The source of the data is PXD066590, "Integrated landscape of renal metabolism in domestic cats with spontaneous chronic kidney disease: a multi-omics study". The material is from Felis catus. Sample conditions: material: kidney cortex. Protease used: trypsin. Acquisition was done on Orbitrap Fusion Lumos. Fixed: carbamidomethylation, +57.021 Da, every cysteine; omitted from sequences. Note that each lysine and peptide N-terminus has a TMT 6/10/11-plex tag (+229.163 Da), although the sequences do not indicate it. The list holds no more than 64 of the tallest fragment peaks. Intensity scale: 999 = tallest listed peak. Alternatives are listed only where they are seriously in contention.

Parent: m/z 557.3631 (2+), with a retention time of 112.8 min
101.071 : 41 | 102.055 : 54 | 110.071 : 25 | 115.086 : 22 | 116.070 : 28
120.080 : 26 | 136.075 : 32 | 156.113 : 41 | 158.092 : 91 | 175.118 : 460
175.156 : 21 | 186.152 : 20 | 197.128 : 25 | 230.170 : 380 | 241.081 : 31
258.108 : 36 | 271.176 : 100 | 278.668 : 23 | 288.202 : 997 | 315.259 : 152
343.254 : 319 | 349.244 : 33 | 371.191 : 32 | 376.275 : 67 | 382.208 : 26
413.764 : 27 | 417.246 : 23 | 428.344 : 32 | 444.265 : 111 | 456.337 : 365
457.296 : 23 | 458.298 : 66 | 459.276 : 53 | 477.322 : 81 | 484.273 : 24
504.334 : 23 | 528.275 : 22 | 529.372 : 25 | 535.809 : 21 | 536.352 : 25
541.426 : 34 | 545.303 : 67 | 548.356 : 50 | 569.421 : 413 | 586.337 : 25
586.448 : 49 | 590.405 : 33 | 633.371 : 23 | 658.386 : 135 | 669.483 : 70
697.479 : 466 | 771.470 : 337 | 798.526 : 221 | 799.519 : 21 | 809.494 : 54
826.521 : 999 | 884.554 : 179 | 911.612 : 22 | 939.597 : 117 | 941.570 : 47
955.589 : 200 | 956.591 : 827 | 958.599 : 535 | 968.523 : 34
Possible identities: {"LLLQEIR": "99%"}
Theoretical neutral mass: 1112.7120 Da
Precursor error: -0.3 ppm
Intensity explained: 68%
Bonds covered: 6 of 6
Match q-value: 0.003
Organism: Felis catus
Observed mass: 1112.712 Da
Annotated peaks: y1 = 175.118; y2 = 288.202; y3 = 417.246; y4 = 545.303; y5 = 658.386; y6 = 771.470; b1 = 343.254; b2 = 456.337; b3 = 569.421; b4 = 697.479; b5 = 826.521; b6 = 939.597; y1-NH3 = 158.092; y2-NH3 = 271.176; y4-NH3 = 528.275; b5-NH3 = 809.494; a1 = 315.259; a2 = 428.344; a3 = 541.426; a4 = 669.483; a5 = 798.526; a6 = 911.612; precursor-H2O(2+) = 548.356; int. QE = 258.108; int. LQE = 371.191; int. LLQE = 484.273; imm Q = 101.071; imm E = 102.055; whole tag = 230.170